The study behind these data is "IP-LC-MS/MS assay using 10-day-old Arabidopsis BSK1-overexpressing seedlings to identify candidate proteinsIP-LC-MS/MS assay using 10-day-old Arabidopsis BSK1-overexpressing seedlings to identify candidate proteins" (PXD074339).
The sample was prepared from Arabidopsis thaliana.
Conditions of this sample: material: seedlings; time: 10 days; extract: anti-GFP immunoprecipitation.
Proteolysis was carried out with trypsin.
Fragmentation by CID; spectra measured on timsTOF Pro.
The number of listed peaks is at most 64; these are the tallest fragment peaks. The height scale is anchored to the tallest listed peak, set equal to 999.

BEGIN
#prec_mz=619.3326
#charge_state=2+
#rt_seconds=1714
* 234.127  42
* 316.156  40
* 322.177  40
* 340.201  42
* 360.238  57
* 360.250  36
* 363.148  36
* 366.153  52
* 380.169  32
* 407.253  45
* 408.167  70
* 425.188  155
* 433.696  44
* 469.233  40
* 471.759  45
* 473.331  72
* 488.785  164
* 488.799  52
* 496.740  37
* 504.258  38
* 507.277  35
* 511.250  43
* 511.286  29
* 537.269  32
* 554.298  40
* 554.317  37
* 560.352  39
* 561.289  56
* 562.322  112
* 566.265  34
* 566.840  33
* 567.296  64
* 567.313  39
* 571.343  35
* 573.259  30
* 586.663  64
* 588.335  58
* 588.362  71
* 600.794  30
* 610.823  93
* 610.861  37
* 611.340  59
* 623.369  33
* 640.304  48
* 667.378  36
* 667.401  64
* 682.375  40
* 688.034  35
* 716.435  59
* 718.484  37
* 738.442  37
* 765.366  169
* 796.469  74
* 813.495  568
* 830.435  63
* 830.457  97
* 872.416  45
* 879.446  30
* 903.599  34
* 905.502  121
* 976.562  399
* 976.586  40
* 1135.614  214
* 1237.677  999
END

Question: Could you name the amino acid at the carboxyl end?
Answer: Lysine [K].

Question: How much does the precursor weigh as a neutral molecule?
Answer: 1236.651 Da, calculated as (m/z − 1.00728) × 2.

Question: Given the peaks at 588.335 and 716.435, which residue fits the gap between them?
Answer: A difference of 128.100 is observed; it matches lysine (K), residue mass 128.095.

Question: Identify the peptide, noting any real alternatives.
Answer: NFYPKDINVK
Chance of being right: 0.99

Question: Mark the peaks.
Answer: 234.127 = a2; 407.253 = y7^2; 408.167 = b3-17; 425.188 = b3; 488.785 = y8^2; 496.740 = b8^2; 537.269 = b9-18^2; 562.322 = y9^2; 588.335 = y5; 610.823 = precursor-17^2; 716.435 = y6; 765.366 = b6; 796.469 = y7-17; 813.495 = y7; 976.562 = y8; 1237.677 = precursor